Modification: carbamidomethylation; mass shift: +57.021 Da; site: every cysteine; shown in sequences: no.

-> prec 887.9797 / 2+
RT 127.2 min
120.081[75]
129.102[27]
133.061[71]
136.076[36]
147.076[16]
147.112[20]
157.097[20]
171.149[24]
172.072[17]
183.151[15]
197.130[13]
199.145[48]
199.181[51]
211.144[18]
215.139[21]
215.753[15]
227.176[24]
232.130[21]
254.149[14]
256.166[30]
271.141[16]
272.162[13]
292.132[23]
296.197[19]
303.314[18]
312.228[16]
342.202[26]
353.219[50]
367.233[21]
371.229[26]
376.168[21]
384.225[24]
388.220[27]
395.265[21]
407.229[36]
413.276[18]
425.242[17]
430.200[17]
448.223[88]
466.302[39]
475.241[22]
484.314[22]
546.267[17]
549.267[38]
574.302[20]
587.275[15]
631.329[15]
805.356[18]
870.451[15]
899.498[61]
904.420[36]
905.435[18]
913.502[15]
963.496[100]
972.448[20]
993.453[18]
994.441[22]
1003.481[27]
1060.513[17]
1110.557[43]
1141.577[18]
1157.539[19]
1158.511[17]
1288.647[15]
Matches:
1. VVITAPSSSAPMFVVGVN [0.99]
Elemental formula: C80H131N19O24S; Precursor mass error: +6.4 ppm; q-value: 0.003; Cleavage: one end was not made by the enzyme; Residues the ladder does not order: P6-A10, P11-F13, V15-G16
Peak labels: 120.081 Imm-F, 133.061 y1, 199.145 b2, 466.302 b5-H2O, 256.166 VVG internal, 1003.481 y10-NH3, 388.220 y4, 171.149 a2, 484.314 b5, 475.241 PMFV internal, 232.130 y2, 376.168 PMF internal, 395.265 b4-H2O, 574.302 PMFVV internal, 413.276 b4, 312.228 b3, 271.141 y3-H2O, 631.329 PMFVVG internal, 1288.647 b13, 913.502 b10

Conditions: The peptides come from proteins digested with trypsin. The data were collected using HCD fragmentation.